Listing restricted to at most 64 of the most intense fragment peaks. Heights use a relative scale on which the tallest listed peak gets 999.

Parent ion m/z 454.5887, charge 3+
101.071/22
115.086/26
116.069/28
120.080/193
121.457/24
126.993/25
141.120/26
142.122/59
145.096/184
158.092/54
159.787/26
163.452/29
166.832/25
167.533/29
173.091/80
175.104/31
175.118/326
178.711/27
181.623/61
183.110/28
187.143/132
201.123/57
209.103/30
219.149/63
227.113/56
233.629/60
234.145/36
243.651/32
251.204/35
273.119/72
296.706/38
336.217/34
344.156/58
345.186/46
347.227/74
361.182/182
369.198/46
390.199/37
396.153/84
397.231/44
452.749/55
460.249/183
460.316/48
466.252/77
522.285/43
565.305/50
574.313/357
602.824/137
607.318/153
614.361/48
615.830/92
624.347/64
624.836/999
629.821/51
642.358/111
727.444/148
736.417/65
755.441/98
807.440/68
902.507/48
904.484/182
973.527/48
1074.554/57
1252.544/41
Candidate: ITSRPSIFVADR
Assignment confidence: 0.99
Mods: none; Mass error: -1.5 ppm; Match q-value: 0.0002; Measured neutral mass: 1360.744 Da; Order taken from the database: S3-R4, A10-D11
Matched peaks: 175.12: y(1) | 361.18: y(3) | 460.25: y(4) | 607.32: y(5) | 807.44: y(7) | 904.48: y(8) | 452.75: y(8)++ | 574.31: y(10)++ | 624.84: y(11)++ | 642.36: b(6) | 755.44: b(7) | 902.51: b(8) | 158.09: y(1)-NH3 | 273.12: y(2)-NH3 | 344.16: y(3)-NH3 | 522.29: y(9)-NH3++ | 565.31: y(10)-H2O++ | 615.83: y(11)-H2O++ | 624.35: b(6)-H2O | 187.14: a(2) | 614.36: a(6) | 727.44: a(7) | 201.12: int(SI) | 345.19: int(TSR) | 120.08: F immonium

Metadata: The sample was obtained from Arabidopsis thaliana. The sample: genotype: DCS3 overexpression (HA tag); treatment: immunoprecipitation bait DCS3 (HA tag). Proteolytic enzyme: trypsin. The peptide ions were fragmented by HCD; the mass spectrometer was Orbitrap Fusion.